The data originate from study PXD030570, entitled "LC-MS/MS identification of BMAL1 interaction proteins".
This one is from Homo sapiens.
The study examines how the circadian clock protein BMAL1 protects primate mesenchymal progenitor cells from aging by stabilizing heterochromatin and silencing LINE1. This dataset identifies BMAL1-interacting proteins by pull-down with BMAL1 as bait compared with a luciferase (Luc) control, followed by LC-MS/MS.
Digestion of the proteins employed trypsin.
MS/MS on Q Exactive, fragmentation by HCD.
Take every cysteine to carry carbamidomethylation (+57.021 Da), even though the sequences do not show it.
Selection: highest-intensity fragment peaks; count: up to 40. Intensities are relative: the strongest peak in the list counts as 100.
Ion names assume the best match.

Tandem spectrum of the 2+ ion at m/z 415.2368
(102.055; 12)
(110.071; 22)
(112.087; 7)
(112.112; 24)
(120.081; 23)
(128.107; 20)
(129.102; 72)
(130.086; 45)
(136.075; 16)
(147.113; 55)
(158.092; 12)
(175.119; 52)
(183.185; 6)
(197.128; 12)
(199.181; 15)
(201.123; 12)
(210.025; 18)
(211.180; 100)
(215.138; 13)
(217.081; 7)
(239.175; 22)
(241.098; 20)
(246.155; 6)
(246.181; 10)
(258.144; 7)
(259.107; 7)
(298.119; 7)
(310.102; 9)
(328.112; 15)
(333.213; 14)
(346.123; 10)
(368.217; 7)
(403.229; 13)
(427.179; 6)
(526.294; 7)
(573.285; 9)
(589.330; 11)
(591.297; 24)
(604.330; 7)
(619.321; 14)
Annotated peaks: 211.180 is a(2); 129.102 is y(1)-H2O; 147.113 is y(1); 130.086 is y(1)-NH3; 591.297 is y(5); 112.112 is a(1); 239.175 is b(2); 328.112 is internal EES-H2O; 333.213 is y(3); 102.055 is E immonium; 346.123 is internal EES; 246.181 is y(2); 573.285 is y(5)-H2O; 368.217 is b(3); 217.081 is internal ES
Potential peptides:
  (+26.02)-LVEESVK, 85%
  anything else, 15%
Calculated monoisotopic mass: 828.4593 Da
Matched intensity: 55%
Bonds covered: 5 of 6
Source protein: Kinesin-like protein KIF11 (KIF11, P52732)
Residues: 793-799
Taxon: Homo sapiens
Precursor neutral mass: 828.459 Da
Residues whose order the peaks leave open: L1-V2